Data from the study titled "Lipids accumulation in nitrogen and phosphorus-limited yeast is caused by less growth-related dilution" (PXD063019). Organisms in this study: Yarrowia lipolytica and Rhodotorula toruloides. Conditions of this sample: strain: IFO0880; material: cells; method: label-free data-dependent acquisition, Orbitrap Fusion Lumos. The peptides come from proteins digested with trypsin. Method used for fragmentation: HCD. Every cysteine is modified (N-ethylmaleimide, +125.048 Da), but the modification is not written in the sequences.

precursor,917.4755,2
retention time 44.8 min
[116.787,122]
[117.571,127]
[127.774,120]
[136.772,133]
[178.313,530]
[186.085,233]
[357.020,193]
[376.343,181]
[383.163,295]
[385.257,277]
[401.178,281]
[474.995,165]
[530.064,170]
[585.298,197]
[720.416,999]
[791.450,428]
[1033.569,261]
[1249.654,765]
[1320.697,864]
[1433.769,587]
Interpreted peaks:
ion	m/z
y3 +PIR	385.26
y6 +PTH	720.42
y7 +A	791.45
y9 +EL	1033.57
y11 +SQ(+0.98)	1249.65
y12 +A	1320.70
y13 +I	1433.77
b2 +NA	186.09
b4 +SQ	401.18
b6 +IA	585.30
b4-H2O	383.16
Matches:
1) NASQIASQ(+0.98)ELAPTHPIR, probability 95%
Modifications: deamidation on Q8 | Precursor error: -0.9 ppm | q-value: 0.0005 | Observed mass: 1832.936 Da | Order not fixed by the main ion series: N1-A2, S3-Q4, S7-Q8, E9-L10, P12-H14, P15-R17